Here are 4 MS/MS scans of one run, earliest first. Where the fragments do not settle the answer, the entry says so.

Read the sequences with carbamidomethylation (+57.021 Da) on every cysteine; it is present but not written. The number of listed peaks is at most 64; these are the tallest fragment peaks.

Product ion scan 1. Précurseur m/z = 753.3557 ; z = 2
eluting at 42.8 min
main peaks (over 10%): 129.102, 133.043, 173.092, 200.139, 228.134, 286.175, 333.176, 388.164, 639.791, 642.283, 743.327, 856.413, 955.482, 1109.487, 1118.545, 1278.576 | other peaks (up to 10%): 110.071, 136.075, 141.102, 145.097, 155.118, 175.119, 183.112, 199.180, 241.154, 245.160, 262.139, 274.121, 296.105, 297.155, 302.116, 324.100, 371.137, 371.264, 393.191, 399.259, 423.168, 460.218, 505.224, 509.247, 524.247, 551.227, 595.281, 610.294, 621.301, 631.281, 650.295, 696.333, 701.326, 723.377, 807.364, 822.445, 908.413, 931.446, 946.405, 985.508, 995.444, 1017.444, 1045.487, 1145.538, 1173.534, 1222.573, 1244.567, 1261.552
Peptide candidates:
1. NICYVITHGDAKD (0.99)
Bond coverage: 10 of 12
Precursor neutral mass: 1504.697 Da
Peak labels:
110.071  imm. H
133.043  imm. C(cam)
136.075  imm. Y
200.139  a2
228.134  b2
262.139  y2
274.121  int IC
296.105  int CY-CO
324.100  int CY
333.176  y3
371.137  b3-NH3
388.164  b3
423.168  int CYV
505.224  y5
551.227  b4
631.281  y11-NH3^2
639.791  y11^2
642.283  y6
650.295  b5
696.333  y12^2
743.327  y7
856.413  y8
955.482  y9
1118.545  y10
1145.538  a10
1173.534  b10
1244.567  b11
1261.552  y11-NH3
1278.576  y11

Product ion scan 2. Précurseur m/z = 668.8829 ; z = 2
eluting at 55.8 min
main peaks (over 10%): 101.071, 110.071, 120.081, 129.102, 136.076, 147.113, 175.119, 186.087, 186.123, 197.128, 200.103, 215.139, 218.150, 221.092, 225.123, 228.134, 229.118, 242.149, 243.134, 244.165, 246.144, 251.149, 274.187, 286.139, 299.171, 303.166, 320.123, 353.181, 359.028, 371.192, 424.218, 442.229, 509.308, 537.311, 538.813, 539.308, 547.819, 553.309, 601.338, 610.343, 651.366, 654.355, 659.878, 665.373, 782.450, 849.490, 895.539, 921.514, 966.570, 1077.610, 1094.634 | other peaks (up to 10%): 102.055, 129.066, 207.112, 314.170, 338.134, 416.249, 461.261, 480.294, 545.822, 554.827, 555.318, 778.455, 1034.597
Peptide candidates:
1. ELQALKTHLGQV (0.99)
Bond coverage: 10 of 11
Precursor neutral mass: 1335.751 Da
Peak labels:
101.071  imm. Q
102.055  a1
110.071  imm. H
186.087  int GQ
200.103  int QA
215.139  a2
225.123  b2-H2O
228.134  y2-H2O
229.118  y2-NH3
242.149  int LQ
243.134  b2
246.144  y2
251.149  int HL
286.139  y3-NH3
299.171  int LGQ
303.166  y3
353.181  b3-H2O
371.192  b3
416.249  y4
424.218  b4-H2O
442.229  b4
461.261  b8^2
480.294  int LKTH
538.813  y10-H2O^2
539.308  y10-NH3^2
547.819  y10^2
553.309  y5
555.318  b5
601.338  b11-H2O^2
610.343  b11^2
654.355  y6
659.878  p-H2O^2
782.450  y7
895.539  y8
921.514  b8
966.570  y9
1034.597  b9
1077.610  y10-NH3
1094.634  y10

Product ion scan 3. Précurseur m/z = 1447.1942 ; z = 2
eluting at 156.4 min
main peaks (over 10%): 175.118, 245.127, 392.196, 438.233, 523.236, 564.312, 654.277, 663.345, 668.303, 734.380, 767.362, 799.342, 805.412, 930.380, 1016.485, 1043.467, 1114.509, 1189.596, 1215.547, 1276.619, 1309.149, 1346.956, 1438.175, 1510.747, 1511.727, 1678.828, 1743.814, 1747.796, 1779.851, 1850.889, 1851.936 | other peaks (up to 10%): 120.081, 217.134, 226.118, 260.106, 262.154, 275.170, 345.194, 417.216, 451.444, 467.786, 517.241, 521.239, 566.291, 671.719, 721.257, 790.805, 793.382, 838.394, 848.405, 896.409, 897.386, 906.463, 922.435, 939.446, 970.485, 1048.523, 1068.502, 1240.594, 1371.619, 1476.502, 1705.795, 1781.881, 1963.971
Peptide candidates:
1. FEPFFMMIATPAPHSPWTAAPQYQK (0.99)
Bond coverage: 18 of 24
Precursor neutral mass: 2892.374 Da
Peak labels:
120.081  imm. F
217.134  int PF-CO
226.118  int PQ
245.127  int PF
275.170  y2
392.196  int PFF
417.216  int MIAT
438.233  y3
517.241  int PQYQ
521.239  b4
523.236  int PFFM
566.291  y4
654.277  int PFFMM
663.345  y5
668.303  b5
734.380  y6
767.362  int PFFMMI
799.342  b6
805.412  y7
906.463  y8
930.380  b7
1043.467  b8
1114.509  b9
1189.596  y10
1215.547  b10
1276.619  y11
1309.149  y23^2
1438.175  p-H2O^2
1510.747  y13
1678.828  y15
1779.851  y16
1850.889  y17
1963.971  y18

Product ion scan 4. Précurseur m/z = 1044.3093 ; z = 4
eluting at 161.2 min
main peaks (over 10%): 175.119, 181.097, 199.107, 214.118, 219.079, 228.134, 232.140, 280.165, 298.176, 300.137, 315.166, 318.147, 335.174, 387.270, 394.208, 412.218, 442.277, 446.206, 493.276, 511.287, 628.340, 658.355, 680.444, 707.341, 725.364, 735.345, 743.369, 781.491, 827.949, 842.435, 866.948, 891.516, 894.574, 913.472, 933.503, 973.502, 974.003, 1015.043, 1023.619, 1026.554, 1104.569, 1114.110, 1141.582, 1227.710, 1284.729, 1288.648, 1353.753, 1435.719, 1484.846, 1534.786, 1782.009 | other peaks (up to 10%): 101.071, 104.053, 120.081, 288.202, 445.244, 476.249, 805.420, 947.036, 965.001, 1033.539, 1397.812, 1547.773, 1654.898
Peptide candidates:
1. EAMN[Deamidated]YEGSPIKVTLATLKMSVQPTVSLGGFEITPPVVLR (0.65)
2. EAMNYEGSPIKVTLATLKMSVQ[Deamidated]PTVSLGGFEITPPVVLR (0.15)
3. EAMNYEGSPIKVTLATLKMSVQPTVSLGGFEITPPVVLR picked at isotope +1 (0.10)
Precursor neutral mass: 4173.208 Da
Peak labels, taking the likeliest candidate:
101.071  imm. Q
104.053  imm. M
120.081  imm. F
175.119  y1
228.134  int LGG
280.165  int SPI-H2O
288.202  y2
298.176  int SPI
300.137  int MSV-H2O
315.166  int SVQ
318.147  int MSV
387.270  y3
412.218  int SVQP
446.206  int MSVQ
680.444  y6
781.491  y7
891.516  y17^2
894.574  y8
1023.619  y9
1114.110  y21^2
1227.710  y11
1284.729  y12
1397.812  y13
1484.846  y14
1782.009  y17

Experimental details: Origin (species): Homo sapiens. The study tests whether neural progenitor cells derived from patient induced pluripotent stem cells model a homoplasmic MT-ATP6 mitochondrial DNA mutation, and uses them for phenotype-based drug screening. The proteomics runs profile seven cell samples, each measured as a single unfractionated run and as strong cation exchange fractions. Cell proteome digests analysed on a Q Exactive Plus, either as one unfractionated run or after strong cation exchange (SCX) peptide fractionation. The sample: method: strong cation exchange fractionation; extract: strong cation exchange peptide fraction; fraction: SCX fraction X. Fragmentation mode: HCD.